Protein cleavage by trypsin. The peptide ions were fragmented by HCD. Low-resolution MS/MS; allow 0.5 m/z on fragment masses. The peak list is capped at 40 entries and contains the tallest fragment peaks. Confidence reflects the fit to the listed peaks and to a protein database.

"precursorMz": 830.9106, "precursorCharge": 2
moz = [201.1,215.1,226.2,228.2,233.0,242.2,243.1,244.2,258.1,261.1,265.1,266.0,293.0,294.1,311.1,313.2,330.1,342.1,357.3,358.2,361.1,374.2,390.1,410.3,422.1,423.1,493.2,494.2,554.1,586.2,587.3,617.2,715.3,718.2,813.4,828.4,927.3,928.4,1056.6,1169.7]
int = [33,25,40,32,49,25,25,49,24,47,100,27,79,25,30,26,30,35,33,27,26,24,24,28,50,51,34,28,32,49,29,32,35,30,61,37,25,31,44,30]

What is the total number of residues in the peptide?
The peptide is 13 residues long.

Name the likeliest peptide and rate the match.
* YEEALQVLEYFEK (prob. 0.99)

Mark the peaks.
265.1 [a2+] | 293.0 [b2+] | 423.1 [y3+] | 422.1 [b3+] | 586.2 [y4+] | 828.4 [y6+] | 715.3 [y5+] | 493.2 [b4+] | 928.4 [b8-H2O+] | 927.3 [y7+] | 258.1 [y2-H2O+]

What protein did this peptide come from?
Uncharacterized protein YpjB (ypjB, P54393), residues 47 to 59.

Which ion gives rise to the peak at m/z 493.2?
At m/z 493.2: b4+, corresponding to the first 4 residues (YEEA), charge 1+.

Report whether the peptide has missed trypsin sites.
No, none.

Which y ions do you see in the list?
y3, y4, y5, y6 and y7.